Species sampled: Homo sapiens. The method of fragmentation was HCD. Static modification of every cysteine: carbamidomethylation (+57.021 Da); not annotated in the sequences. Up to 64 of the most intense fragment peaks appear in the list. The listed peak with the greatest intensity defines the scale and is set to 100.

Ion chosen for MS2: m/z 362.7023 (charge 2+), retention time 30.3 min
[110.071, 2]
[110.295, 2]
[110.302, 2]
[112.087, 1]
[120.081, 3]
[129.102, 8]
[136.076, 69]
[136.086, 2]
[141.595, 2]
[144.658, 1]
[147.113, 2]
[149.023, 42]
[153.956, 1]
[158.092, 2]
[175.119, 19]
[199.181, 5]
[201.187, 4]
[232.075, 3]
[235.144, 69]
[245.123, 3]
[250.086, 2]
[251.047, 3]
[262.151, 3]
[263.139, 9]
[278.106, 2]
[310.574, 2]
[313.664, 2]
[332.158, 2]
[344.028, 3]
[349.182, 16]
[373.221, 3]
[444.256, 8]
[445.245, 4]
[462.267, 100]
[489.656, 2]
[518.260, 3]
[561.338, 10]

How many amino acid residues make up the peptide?
6 amino acid residues.

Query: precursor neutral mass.
Result 723.390 Da; calc: (m/z − 1.00728) × 2.

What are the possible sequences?
#1 YVLSSR (confidence 0.98)

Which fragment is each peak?
112.087 = imm. R-NH3, 136.076 = imm. Y, 158.092 = y1-NH3, 175.119 = y1, 235.144 = a2, 245.123 = y2-NH3, 262.151 = y2, 263.139 = b2, 332.158 = y3-NH3, 349.182 = y3, 444.256 = y4-H2O, 445.245 = b4-H2O, 462.267 = y4, 561.338 = y5

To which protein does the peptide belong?
Creatine kinase S-type, mitochondrial (CKMT2, P17540), residues 159 to 164; number of other genes with the same peptide: 4.

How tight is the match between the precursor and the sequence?
Compared with the calculated m/z (362.7030), the error amounts to -2.1 ppm.

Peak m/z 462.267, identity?
The identity of the m/z 462.267 peak is y4: the last 4 residues (LSSR), charge 1+.

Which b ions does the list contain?
b2.